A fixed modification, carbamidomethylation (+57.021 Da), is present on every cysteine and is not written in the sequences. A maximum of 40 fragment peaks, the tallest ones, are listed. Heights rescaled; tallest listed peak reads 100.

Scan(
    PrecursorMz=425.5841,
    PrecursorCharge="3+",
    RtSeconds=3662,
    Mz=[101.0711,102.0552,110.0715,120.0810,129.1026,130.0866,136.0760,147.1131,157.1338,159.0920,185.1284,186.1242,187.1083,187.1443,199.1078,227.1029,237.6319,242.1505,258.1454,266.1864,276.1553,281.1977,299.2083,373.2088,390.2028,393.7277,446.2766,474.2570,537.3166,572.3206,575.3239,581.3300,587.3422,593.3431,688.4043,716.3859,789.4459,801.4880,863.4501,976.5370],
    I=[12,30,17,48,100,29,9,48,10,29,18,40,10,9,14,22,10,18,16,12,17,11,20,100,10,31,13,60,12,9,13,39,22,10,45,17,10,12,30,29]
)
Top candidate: LGKLFEITPEK, probability 99%
Modified residues: none
Precursor mass error: +1.8 ppm
Bonds covered: 9 of 10
Residues whose order the peaks leave open: G2-K3
Fragment ions: y1 (147.1131) | y2 (276.1553) | y3 (373.2088) | y3++ (187.1083) | y4 (474.2570) | y4++ (237.6319) | y5 (587.3422) | y6 (716.3859) | y7 (863.4501) | y8 (976.5370) | y10++ (581.3300) | b3 (299.2083) | b6 (688.4043) | b7 (801.4880) | y1-H2O (129.1026) | y1-NH3 (130.0866) | y2-H2O (258.1454) | y10-H2O++ (572.3206) | b3-H2O (281.1977) | GK internal (186.1242) | TP internal (199.1078) | PE internal (227.1029) | LFE internal (390.2028) | GKLF internal (446.2766) | immonium E (102.0552) | immonium F (120.0810)

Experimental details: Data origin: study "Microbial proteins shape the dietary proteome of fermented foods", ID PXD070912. Bead-beating lysis in 5% SDS, S-Trap digestion with trypsin, 1 µg peptides on 75 cm PepMap C18 nanoLC, 140 min gradient, Orbitrap Exploris 480 DDA top-15. Experimental condition: material: tempeh; extract: SDS lysate, S-Trap tryptic peptides. Proteolysis: trypsin. Fragment spectra were generated by HCD and measured on Orbitrap Exploris 480.